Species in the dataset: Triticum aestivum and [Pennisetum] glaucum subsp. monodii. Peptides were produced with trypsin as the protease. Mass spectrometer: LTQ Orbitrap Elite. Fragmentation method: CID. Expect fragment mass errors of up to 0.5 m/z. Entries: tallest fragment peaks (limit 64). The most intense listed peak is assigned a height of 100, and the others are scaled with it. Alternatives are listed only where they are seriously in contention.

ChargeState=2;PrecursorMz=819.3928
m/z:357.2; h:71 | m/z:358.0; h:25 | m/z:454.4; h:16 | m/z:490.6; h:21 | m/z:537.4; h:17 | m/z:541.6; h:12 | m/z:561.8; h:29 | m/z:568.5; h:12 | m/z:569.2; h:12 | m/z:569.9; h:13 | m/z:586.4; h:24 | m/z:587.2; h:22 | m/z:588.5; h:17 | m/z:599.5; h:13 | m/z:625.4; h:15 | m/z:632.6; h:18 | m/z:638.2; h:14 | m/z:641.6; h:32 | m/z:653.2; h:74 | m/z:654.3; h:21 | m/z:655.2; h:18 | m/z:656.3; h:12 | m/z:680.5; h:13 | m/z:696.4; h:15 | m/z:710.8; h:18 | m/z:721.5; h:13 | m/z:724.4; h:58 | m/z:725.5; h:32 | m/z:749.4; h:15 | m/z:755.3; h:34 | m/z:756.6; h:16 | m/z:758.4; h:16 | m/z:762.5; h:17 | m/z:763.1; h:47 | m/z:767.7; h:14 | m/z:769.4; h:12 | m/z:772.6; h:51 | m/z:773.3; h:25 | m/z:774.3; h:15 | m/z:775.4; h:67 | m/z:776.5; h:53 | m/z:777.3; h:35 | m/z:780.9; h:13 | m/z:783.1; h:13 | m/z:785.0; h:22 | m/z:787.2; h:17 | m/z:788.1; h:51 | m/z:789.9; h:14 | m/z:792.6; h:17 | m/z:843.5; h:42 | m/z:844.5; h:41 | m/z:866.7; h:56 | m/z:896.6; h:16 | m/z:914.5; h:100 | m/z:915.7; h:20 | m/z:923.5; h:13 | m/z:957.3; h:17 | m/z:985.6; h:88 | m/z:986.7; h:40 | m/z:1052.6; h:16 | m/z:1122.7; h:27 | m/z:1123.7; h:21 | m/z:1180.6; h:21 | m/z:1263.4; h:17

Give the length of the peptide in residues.
16 residues long.

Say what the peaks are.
[(357.2, "y_3 +PLK"), (586.4, "y_5 +QT"), (772.6, "y_7 +GE"), (843.5, "y_8 +A"), (914.5, "y_9 +A"), (985.6, "y_10 +A"), (1122.7, "y_11 +H"), (763.1, "y_15 2+"), (653.2, "b_6"), (724.4, "b_7 +A"), (923.5, "b_10 +AAG"), (1052.6, "b_11 +E"), (1180.6, "b_12 +Q"), (896.6, "y_9-H2O"), (625.4, "a_6"), (696.4, "a_7"), (358.0, "y_3 isotope"), (654.3, "b_6 isotope"), (725.5, "b_7 isotope"), (915.7, "y_9 isotope"), (986.7, "y_10 isotope"), (1123.7, "y_11 isotope")]

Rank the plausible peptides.
* (+42.01)-ASEGEHAAAGEQTPLK, 99%

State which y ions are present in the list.
y3, y5, y7, y8, y9, y10, y11 and y15.

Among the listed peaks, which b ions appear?
b6, b7, b10, b11 and b12.

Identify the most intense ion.
The annotation at m/z 914.5 is y_9, which stands for the last 9 residues (AAGEQTPLK), charge 1+.

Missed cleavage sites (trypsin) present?
Missed sites: 0.